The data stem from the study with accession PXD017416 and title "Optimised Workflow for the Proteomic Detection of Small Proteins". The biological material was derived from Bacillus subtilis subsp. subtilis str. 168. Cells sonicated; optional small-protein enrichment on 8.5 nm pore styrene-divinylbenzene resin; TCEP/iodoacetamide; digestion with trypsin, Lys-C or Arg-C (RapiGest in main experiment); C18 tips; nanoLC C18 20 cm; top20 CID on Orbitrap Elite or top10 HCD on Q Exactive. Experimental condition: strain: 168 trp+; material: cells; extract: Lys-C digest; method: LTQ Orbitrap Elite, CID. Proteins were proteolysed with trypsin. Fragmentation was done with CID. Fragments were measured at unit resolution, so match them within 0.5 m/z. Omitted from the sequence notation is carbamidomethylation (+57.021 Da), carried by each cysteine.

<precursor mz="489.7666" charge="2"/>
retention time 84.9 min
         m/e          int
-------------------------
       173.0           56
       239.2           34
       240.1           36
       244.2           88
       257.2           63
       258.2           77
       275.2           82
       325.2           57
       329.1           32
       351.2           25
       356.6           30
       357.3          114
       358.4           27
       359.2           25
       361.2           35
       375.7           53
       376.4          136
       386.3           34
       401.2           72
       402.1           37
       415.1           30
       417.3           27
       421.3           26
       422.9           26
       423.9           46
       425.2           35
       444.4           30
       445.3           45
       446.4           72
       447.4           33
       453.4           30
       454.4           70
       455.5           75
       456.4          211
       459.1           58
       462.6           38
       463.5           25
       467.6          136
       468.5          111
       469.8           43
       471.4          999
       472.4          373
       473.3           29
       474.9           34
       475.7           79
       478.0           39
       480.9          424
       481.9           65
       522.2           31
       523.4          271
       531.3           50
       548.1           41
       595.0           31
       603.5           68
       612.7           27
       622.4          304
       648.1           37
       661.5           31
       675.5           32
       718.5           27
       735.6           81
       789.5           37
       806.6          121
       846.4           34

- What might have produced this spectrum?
  (carb)-EALVFTQK
Confidence in the match: probable
Close rivals: none found

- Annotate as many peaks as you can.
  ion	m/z
b_2	244.2
y_2	275.2
b_3	357.3
y_3	376.4
b_4	456.4
precursor-H2O 2+	480.9
y_4	523.4
b_5	603.5
y_5	622.4
y_6	735.6
y_7	806.6

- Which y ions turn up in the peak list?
  y2, y3, y4, y5, y6 and y7.